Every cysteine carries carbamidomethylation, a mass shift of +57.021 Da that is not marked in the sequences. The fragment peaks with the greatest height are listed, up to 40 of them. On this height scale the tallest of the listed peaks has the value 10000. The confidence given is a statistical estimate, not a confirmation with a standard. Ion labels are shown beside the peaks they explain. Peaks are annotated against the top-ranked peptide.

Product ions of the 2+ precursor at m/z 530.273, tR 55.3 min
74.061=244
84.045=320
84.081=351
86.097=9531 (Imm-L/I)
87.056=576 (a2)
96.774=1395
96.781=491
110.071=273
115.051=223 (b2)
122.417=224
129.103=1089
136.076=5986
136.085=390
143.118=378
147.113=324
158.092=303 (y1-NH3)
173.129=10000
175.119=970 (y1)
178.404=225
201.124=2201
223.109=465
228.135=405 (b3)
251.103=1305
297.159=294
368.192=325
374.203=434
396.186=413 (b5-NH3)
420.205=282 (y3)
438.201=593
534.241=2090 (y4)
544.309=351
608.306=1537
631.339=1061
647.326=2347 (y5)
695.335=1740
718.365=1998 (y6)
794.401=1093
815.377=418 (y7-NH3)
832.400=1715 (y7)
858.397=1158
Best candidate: GGINALNNMR [near certain, 99%]
PTMs: none; Chemical formula: C42H74N16O14S; Theoretical neutral mass: 1058.5291 Da; Bonds covered: 7 of 9; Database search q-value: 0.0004; Neutral mass: 1058.531 Da; Stretches of unproven order: N8-M9

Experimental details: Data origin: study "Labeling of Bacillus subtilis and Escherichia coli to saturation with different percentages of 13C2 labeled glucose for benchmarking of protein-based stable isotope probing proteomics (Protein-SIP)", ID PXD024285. Species in the dataset: Escherichia coli and Bacillus subtilis subsp. subtilis 6051-HGW. Sample details: strain: ATCC 6051; material: cells; medium: Bacillus minimal medium with glucose; treatment: glucose-2-13C labeling; dose: 0% 13C2 glucose (natural abundance). The peptides come from proteins digested with trypsin. Mass spectrometer: Q Exactive Plus. Fragmentation method: HCD.